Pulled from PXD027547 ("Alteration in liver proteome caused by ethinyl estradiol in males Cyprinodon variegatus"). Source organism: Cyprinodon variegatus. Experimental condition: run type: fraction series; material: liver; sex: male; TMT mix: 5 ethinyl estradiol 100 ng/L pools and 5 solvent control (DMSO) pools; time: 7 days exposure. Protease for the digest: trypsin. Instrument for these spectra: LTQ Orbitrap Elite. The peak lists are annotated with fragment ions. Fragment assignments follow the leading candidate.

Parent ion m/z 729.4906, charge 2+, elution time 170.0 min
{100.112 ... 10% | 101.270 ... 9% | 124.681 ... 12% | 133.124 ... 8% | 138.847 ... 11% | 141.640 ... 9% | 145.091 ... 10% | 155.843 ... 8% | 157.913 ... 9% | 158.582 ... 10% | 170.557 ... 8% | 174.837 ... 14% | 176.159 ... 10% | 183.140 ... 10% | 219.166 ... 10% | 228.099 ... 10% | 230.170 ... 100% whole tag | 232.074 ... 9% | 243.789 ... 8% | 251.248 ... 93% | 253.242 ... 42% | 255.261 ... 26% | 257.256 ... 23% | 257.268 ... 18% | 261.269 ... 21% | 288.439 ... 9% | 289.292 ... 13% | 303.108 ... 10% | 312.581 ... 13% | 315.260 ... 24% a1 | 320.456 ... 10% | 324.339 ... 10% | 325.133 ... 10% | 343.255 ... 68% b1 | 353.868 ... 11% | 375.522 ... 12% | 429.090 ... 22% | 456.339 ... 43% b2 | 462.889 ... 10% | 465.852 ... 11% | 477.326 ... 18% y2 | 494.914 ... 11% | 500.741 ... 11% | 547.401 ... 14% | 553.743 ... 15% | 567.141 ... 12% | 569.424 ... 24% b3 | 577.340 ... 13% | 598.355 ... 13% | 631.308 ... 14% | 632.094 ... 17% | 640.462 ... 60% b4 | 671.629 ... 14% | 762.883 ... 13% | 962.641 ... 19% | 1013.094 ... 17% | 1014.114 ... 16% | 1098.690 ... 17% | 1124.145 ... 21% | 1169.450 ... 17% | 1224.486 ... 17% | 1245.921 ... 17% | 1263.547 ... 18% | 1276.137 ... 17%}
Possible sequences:
- (tmt)-LLLALVETK(tmt), 0.95
Mods: a TMT 6/10/11-plex tag on the N-terminus and a TMT 6/10/11-plex tag on K9
Theoretical neutral mass: 1456.9634 Da
Mass error: +2.2 ppm
Share of listed intensity explained: 28%
Cleavages seen: 5 of 8
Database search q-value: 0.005
Precursor neutral mass: 1456.967 Da